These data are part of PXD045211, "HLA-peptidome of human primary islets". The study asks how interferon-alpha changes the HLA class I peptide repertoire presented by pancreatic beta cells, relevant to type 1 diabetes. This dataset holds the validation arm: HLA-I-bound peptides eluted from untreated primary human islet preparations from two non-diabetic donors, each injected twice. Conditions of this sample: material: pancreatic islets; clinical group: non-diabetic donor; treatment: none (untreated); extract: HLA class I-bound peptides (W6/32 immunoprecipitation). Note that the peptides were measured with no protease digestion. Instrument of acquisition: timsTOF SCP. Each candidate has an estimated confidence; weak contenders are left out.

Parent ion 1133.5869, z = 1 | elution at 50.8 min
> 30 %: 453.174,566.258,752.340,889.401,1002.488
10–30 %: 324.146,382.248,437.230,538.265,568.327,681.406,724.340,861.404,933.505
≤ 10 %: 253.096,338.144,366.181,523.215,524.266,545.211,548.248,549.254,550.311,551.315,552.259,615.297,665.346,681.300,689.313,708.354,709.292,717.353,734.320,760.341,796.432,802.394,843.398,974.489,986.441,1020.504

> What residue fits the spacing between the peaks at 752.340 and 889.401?
The observed gap, 137.061, agrees with the residue mass of histidine (H), 137.059.

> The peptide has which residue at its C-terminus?
Leucine or isoleucine (L/I).

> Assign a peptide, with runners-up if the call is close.
1. AEHDLWHII [secure, 99%]

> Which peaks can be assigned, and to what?
382.248 y3 +HII
568.327 y4 +W
681.406 y5 +L
796.432 y6 +D
933.505 y7 +H
338.144 b3 +AEH
453.174 b4 +D
566.258 b5 +L
752.340 b6 +W
889.401 b7 +H
1002.488 b8 +I
550.311 y4-H2O
548.248 b5-H2O
734.320 b6-H2O
538.265 a5
724.340 a6
861.404 a7
974.489 a8
253.096 internal HD
324.146 internal WH
366.181 internal HDL
437.230 internal LWH
552.259 internal HDLW

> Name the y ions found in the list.
y3, y4, y5, y6 and y7.

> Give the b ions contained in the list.
b3, b4, b5, b6, b7 and b8.

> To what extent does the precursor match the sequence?
Computed m/z 1133.5738, giving +11.5 ppm error.

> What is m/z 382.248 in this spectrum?
m/z 382.248 corresponds to y3, i.e. the last 3 residues (HII), charge 1+.